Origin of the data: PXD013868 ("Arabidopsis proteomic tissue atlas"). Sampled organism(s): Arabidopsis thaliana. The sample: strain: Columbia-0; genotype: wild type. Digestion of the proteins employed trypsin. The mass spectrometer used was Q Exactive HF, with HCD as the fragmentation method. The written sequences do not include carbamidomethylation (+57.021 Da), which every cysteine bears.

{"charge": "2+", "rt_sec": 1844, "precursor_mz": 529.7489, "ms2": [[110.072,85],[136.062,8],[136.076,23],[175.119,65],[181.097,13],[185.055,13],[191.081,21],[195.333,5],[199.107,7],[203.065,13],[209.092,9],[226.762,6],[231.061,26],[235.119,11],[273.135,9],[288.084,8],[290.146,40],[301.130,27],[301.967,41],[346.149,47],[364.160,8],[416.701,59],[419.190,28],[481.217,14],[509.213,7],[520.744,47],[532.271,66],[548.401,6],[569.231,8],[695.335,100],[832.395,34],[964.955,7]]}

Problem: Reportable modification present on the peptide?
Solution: No modifications to list.

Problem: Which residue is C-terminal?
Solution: R, that is, arginine.

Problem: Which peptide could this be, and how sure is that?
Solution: EPHYIEDR, probability 0.99

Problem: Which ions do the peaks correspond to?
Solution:
- y5, 695.335
- imm H, 110.072
- y4, 532.271
- y1, 175.119
- y6++, 416.701
- precursor-H2O++, 520.744
- b3-H2O, 346.149
- y2, 290.146
- y6, 832.395
- y3, 419.190
- int(HY), 301.130
- imm Y, 136.076
- int(PH), 235.119
- b2-H2O, 209.092
- int(HY-CO), 273.135
- b3, 364.160
- b4-H2O, 509.213
- a2, 199.107